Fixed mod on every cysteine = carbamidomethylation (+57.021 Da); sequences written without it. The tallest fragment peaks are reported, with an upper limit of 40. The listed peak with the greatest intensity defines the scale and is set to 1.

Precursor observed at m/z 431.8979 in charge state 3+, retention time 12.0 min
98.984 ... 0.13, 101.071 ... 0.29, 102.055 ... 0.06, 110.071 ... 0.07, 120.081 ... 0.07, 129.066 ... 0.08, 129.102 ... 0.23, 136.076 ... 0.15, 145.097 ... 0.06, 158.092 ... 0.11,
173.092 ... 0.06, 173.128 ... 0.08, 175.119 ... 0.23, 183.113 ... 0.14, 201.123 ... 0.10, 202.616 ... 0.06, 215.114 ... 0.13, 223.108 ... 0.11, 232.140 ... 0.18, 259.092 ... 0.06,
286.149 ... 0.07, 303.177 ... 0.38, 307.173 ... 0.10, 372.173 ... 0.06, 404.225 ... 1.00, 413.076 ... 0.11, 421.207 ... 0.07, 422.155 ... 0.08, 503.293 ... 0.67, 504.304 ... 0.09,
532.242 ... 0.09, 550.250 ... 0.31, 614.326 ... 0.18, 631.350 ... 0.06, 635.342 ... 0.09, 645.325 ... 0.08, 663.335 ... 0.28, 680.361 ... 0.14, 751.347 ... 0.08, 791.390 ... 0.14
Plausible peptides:
1. KYEELQVTAGR: 99%
Modifications: none
Chemical formula: C56H92N16O19
Theoretical neutral mass: 1292.6725 Da
Precursor mass error: -0.5 ppm
Share of listed intensity explained: 84%
Cleavages seen: 8 of 10
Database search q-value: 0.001
Neutral mass: 1292.672 Da
Peak identities: {"175.12": "y1", "232.14": "y2", "303.18": "y3", "404.23": "y4", "202.62": "y4++", "503.29": "y5", "631.35": "y6", "421.21": "b3", "550.25": "b4", "663.34": "b5", "791.39": "b6", "158.09": "y1-NH3", "215.11": "y2-NH3", "286.15": "y3-NH3", "614.33": "y6-NH3", "307.17": "y6-H2O++", "532.24": "b4-H2O", "645.33": "b5-H2O", "635.34": "a5", "129.07": "internal-AG", "145.10": "internal-TA-CO", "173.09": "internal-TA", "173.13": "internal-VT-CO", "183.11": "internal-VT-H2O", "201.12": "internal-VT", "259.09": "internal-EE", "372.17": "internal-EEL", "422.16": "internal-YEE", "101.07": "immonium Q", "102.06": "immonium E", "136.08": "immonium Y"}

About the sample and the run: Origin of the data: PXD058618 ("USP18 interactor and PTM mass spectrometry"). Sampled organism(s): Homo sapiens. The study asks which features make USP18 specific for deconjugating ISG15, by comparison with its inactive paralog USP41. For mass spectrometry, USP18 was expressed in HEK293T cells, pulled down by FLAG immunoprecipitation (with FLAG-tagged ISG15), and the USP18 gel band was analysed for interactors and post-translational modifications against a control pulldown. Sample conditions: strain: HEK293T; material: cells (immunoprecipitate gel band); extract: anti-FLAG immunoprecipitation. Cleaved with trypsin. Spectra were recorded on Q Exactive HF using HCD fragmentation.